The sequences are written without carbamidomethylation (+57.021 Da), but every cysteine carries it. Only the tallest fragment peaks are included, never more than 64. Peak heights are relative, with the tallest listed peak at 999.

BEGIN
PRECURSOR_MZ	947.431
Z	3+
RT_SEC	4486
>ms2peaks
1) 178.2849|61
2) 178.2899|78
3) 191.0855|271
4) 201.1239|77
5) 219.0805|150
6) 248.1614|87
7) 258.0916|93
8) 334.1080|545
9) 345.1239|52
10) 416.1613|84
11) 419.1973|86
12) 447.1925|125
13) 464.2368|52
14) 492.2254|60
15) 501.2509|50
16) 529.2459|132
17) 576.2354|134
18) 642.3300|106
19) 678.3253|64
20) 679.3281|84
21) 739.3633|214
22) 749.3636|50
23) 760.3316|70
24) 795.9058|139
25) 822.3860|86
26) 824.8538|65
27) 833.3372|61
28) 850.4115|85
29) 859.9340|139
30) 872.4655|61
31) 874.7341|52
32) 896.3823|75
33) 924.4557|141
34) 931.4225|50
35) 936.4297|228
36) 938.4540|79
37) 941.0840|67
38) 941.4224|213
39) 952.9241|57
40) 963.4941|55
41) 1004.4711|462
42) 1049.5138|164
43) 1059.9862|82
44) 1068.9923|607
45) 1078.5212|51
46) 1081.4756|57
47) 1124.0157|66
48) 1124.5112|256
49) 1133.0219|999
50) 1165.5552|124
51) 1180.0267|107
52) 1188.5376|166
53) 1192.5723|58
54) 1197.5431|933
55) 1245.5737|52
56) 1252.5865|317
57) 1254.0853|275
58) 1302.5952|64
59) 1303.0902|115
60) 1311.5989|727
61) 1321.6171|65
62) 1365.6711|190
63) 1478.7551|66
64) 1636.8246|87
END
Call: SMDLEQECEQLREE(me)LNE(me)TNSETK
Estimated probability: 85%
Modifications: methylation on E14 and methylation on E17 | Elemental formula: C113H186N32O49S2 | Monoisotopic mass: 2839.2488 Da | Share of listed intensity explained: 80% | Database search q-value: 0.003 | Protein match: DNA-directed RNA polymerase subunit beta' (rpoC, P0A8T8) | Location: 191-213 | Taxon: Escherichia coli | Neutral mass: 2839.271 Da | Stretches of unproven order: S1-M2, T18-N19, S20-E21, T22-K23
Interpreted peaks:
| m/z | ion |
|---|---|
| 191.0855 | a2 |
| 219.0805 | b2 |
| 248.1614 | y2 |
| 334.1080 | b3 |
| 419.1973 | a4 |
| 447.1925 | b4 |
| 464.2368 | y4 |
| 576.2354 | b5 |
| 679.3281 | y6 |
| 739.3633 | y12++ |
| 760.3316 | b12++ |
| 795.9058 | y13++ |
| 822.3860 | y7 |
| 824.8538 | b13++ |
| 833.3372 | b7 |
| 859.9340 | y14++ |
| 874.7341 | y21+++ |
| 896.3823 | b14++ |
| 924.4557 | y15++ |
| 936.4297 | y8 |
| 941.4224 | precursor-H2O+++ |
| 952.9241 | b15++ |
| 1004.4711 | y16++ |
| 1049.5138 | y9 |
| 1059.9862 | y17-H2O++ |
| 1068.9923 | y17++ |
| 1081.4756 | b17++ |
| 1124.0157 | y18-H2O++ |
| 1124.5112 | y18-NH3++ |
| 1133.0219 | y18++ |
| 1180.0267 | b19-H2O++ |
| 1188.5376 | y19-H2O++ |
| 1192.5723 | y10 |
| 1197.5431 | y19++ |
| 1245.5737 | y20-NH3++ |
| 1254.0853 | y20++ |
| 1302.5952 | y21-H2O++ |
| 1303.0902 | y21-NH3++ |
| 1311.5989 | y21++ |
| 1321.6171 | y11 |

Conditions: Sample species: Escherichia coli. Recorded for this sample: fraction: peptide SEC fraction 8. Digestion: trypsin. The peptide ions were fragmented by HCD; the mass spectrometer was Orbitrap Fusion Lumos.